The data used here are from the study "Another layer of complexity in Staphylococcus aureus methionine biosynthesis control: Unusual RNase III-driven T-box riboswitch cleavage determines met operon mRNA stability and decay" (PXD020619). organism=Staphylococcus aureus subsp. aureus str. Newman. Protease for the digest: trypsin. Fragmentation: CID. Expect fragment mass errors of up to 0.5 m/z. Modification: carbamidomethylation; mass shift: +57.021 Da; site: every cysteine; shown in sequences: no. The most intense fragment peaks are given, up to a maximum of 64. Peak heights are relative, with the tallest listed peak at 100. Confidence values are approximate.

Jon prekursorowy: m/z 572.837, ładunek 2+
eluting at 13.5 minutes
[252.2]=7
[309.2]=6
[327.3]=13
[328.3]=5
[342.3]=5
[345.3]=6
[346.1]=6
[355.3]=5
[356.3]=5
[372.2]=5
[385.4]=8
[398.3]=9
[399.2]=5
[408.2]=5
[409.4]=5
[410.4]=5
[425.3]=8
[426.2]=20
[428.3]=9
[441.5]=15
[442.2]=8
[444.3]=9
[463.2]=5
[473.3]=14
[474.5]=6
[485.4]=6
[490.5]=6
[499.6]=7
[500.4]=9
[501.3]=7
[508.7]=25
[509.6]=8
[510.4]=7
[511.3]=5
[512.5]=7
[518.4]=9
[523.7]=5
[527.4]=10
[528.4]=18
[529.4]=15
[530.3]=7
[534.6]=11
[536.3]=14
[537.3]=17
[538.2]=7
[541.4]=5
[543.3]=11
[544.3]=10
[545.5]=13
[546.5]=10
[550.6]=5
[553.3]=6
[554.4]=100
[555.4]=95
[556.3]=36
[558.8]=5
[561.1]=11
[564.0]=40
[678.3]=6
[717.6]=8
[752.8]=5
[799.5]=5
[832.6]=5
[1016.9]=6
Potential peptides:
#1 KAIDKVQQSK, very high
Elemental formula: C49H89N15O16
Calculated monoisotopic mass: 1143.6612 Da
Matched intensity: 17%
Bond coverage: 4 of 9
Protein match: Diaminopimelate decarboxylase (lysA, A0A0H3KCP4)
Residues: 181-190
Species: Staphylococcus aureus
Explained peaks: 410.4 b(4)-H2O, 428.3 b(4), 473.3 y(8)(2+) or y(4)-NH3, 490.5 y(4), 508.7 y(9)(2+), 528.4 a(5), 564.0 precursor-H2O(2+), 717.6 y(6), 832.6 y(7)